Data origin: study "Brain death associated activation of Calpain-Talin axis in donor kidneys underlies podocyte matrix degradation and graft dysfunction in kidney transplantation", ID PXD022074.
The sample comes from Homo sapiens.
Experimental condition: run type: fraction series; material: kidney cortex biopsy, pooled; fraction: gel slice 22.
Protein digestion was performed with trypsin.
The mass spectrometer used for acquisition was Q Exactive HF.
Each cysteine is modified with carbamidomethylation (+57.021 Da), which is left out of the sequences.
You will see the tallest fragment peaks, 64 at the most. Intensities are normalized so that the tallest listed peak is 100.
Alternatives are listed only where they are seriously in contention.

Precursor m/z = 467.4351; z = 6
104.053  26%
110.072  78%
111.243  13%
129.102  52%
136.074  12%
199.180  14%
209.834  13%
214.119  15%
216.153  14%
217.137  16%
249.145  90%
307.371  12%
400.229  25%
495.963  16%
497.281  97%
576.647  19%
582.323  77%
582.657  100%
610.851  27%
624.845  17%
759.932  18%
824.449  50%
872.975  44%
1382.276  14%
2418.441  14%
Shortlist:
1) LLDKVELMLPEKLRPLYNHPAGPR: about even
Precursor neutral mass: 2798.567 Da
Marked peaks:
104.053  26% <imm M>
110.072  78% <imm H>
111.243  13% <?>
129.102  52% <?>
136.074  12% <imm Y>
199.180  14% <a2>
209.834  13% <?>
214.119  15% <?>
216.153  14% <?>
217.137  16% <?>
249.145  90% <y5++>
307.371  12% <?>
400.229  25% <y4>
495.963  16% <?>
497.281  97% <y5>
576.647  19% <?>
582.323  77% <y15+++>
582.657  100% <y15+++ isotope>
610.851  27% <?>
624.845  17% <?>
759.932  18% <y13++>
824.449  50% <y14++>
872.975  44% <y15++>
1382.276  14% <?>
2418.441  14% <?>